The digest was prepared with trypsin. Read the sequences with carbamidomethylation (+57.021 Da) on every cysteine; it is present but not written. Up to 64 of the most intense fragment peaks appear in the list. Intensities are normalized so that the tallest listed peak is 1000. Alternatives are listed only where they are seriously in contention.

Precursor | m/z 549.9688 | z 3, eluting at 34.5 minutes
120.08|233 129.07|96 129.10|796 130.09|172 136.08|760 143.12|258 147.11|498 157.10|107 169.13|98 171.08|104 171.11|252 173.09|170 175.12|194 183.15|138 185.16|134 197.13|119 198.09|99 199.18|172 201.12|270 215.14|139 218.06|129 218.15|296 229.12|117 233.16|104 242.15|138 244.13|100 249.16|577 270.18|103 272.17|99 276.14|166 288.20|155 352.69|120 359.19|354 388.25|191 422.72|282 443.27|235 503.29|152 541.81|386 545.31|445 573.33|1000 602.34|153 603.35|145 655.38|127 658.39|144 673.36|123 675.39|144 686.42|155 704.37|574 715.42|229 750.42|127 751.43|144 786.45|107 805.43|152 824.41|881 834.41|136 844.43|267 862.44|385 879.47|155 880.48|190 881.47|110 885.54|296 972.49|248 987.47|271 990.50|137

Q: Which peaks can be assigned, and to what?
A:
| m/z | ion |
|---|---|
| 129.10 | y1-H2O |
| 130.09 | y1-NH3 |
| 147.11 | y1 |
| 201.12 | y2-NH3 |
| 218.15 | y2 |
| 242.15 | int IGA |
| 270.18 | int VGI |
| 276.14 | b2 |
| 352.69 | y7²⁺ |
| 388.25 | y4 |
| 422.72 | y9-H2O²⁺ |
| 545.31 | b5 |
| 573.33 | y6 |
| 704.37 | y7 |
| 715.42 | b7 |
| 786.45 | b8 |
| 805.43 | y8 |
| 844.43 | y9-H2O |
| 862.44 | y9 |
| 972.49 | y11-H2O |
| 990.50 | y11 |

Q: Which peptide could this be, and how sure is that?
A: M(ox)KVGIIGAGTMGQGIAK
Certainty: near certain, 99%

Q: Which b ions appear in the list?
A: b2, b5, b7 and b8.

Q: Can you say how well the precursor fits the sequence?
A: Against the calculated m/z of 549.9689, the error is -0.1 ppm.

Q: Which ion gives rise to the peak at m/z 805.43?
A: mz=805.43; ion=y8; description=the last 8 residues (TMGQGIAK), charge 1+

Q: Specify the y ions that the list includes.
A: y1, y2, y4, y6, y7, y8, y9 and y11.